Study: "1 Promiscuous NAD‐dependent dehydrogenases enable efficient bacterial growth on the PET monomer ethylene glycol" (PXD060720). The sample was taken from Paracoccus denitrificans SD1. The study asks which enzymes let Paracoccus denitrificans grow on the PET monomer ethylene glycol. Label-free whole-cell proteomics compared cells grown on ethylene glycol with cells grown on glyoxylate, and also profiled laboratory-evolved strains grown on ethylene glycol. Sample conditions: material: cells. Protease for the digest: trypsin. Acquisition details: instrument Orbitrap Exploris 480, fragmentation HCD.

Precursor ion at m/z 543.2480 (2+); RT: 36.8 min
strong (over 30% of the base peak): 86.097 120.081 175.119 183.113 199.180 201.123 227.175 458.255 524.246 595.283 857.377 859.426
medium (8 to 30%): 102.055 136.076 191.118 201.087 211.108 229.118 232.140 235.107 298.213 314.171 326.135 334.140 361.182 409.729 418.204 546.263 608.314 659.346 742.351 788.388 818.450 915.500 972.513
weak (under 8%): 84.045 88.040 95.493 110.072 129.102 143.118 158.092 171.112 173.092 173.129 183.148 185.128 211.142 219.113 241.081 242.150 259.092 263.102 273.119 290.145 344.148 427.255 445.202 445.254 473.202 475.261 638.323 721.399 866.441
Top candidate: EVDFAYADR - 99%
Mods: none | Calculated mass: 1084.4825 Da | Error: -1.0 ppm | Explained intensity: 40% | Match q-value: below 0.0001 | Observed mass: 1084.481 Da | Order not shown by the fragments: E1-V2
Marked peaks: {"84.045": "imm E-H2O", "88.040": "imm D", "102.055": "a1", "120.081": "imm F", "136.076": "imm Y", "158.092": "y1-NH3", "175.119": "y1", "201.123": "a2", "211.108": "b2-H2O", "229.118": "b2", "273.119": "y2-NH3", "290.145": "y2", "326.135": "b3-H2O", "334.140": "int(DFA)", "344.148": "b3", "361.182": "y3", "473.202": "b4-H2O", "524.246": "y4", "595.283": "y5", "742.351": "y6", "857.377": "y7"}
Probably co-isolated: ILAELQADGR/2 at m/z 543.30, with b2 227.175, y2 232.140, b3 298.213, y4 418.204, b4 427.255, y5 546.263, y6 659.346, y7 788.388, y8 859.426, y9 972.513